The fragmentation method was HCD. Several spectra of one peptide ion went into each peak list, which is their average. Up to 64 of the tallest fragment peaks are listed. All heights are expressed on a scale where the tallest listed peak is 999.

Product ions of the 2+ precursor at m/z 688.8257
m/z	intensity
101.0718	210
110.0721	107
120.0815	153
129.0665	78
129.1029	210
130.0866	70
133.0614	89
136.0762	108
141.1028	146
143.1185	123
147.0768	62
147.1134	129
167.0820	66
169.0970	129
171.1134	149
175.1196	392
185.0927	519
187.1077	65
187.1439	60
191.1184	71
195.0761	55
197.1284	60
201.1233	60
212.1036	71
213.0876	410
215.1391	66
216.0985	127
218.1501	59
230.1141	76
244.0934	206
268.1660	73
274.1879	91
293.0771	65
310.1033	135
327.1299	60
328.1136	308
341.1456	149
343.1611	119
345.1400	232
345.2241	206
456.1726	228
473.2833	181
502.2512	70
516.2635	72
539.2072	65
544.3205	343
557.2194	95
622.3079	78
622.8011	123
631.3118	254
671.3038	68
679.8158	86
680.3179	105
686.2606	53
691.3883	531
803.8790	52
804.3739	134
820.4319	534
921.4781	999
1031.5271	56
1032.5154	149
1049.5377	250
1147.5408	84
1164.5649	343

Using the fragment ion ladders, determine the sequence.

A neutral mass of 1375.637 Da follows from the precursor at m/z 688.8257 with charge 2+.

y series, C-terminal residue first, counted from water plus a proton (19.018):
y1 175.1196: +156.1018 = R
y2 274.1879: +99.0683 = V
y3 345.2241: +71.0362 = A
y4 473.2833: +128.0592 = Q
y5 544.3205: +71.0372 = A
y6 691.3883: +147.0678 = F
y7 820.4319: +129.0436 = E
y8 921.4781: +101.0462 = T
y9 1049.5377: +128.0596 = Q
y10 1164.5649: +115.0272 = possibly D
From the last y ion to the whole peptide (MH+): 212.08 = a gap that fits D + P (order open)

Reading the b ions from the N-terminus, with a proton (1.007) as the start:
b2 213.0876: +212.0803 = a gap that fits D + P (order open)
b3 328.1136: +115.0260 = possibly D
b4 456.1726: +128.0590 = Q
b5 557.2194: +101.0468 = T
b6 686.2606: +129.0412 = E

Combined: {212.0803}{115.0260}QTEFAQAVR. These steps give only the mass of each gap.

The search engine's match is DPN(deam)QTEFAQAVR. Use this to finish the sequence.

212.0803: DP, 212.080 by calculation
115.0260: N(deam), 115.027 by calculation
Calculated mass 1375.637 Da; observed 1375.637 Da.

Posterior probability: 99%
Peak labels:
- 921.4781: y8
- 820.4319: y7
- 691.3883: y6
- 185.0927: a2
- 213.0876: b2
- 175.1196: y1
- 1164.5649: y10
- 544.3205: y5
- 328.1136: b3
- 631.3118: y11++
- 1049.5377: y9
- 345.1400: int N(deam)QT
- 456.1726: b4
- 101.0718: Q immonium
- 244.0934: int N(deam)Q
- 345.2241: y3
- 473.2833: y4
- 120.0815: F immonium
- 171.1134: int AV
- 1032.5154: y9-NH3
- 341.1456: int PN(deam)Q
- 310.1033: b3-H2O
- 216.0985: int N(deam)Q-CO
- 622.8011: y11-NH3++
- 143.1185: int AV-CO
- 680.3179: p-NH3++
- 557.2194: b5
- 274.1879: y2
- 679.8158: p-H2O++
- 1147.5408: y10-NH3
- 622.3079: y11-H2O++
- 230.1141: int QT
- 516.2635: y9-H2O++
- 212.1036: int QT-H2O
- 539.2072: b5-H2O
- 327.1299: int N(deam)QT-H2O
- 1031.5271: y9-H2O
- 195.0761: b2-H2O
- 686.2606: b6